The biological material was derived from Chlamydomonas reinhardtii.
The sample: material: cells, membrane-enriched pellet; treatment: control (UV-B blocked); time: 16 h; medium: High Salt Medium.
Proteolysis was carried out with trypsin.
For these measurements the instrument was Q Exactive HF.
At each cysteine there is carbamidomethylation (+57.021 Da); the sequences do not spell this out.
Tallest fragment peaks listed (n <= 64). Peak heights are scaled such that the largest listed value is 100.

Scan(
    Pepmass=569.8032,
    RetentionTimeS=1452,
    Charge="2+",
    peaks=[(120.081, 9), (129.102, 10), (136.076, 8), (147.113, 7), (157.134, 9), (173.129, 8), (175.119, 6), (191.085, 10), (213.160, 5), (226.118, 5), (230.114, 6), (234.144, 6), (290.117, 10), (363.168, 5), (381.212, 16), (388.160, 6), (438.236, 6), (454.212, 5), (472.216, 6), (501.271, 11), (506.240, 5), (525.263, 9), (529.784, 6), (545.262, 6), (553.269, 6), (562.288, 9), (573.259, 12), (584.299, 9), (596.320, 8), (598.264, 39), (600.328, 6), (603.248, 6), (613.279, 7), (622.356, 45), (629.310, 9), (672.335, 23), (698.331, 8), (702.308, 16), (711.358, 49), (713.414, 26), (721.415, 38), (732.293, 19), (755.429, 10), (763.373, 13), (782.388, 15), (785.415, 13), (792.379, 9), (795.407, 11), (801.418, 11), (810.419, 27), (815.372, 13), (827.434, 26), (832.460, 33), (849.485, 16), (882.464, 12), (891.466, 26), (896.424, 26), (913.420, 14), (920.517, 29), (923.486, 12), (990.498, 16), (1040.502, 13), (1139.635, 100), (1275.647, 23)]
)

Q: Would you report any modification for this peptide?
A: Yes, specifically oxidation on M1.

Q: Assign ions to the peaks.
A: immonium F 120.081, y1-H2O 129.102, y1 147.113, a2 191.085, b3-CH4SO 226.118, y2 234.144, b3 290.117, y3 381.212, y6 622.356, y7 721.415, y8-NH3 832.460, y8 849.485, y9 920.517

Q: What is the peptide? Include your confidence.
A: M[+15.9949]AAQVGAIFSK, fairly confident, 90%
Looks chimeric with: KPGSVDQDPIFSQYK/3 at m/z 570.29, with y3 438.236, y4 525.263, b6 584.299, y5 672.335, y6 785.415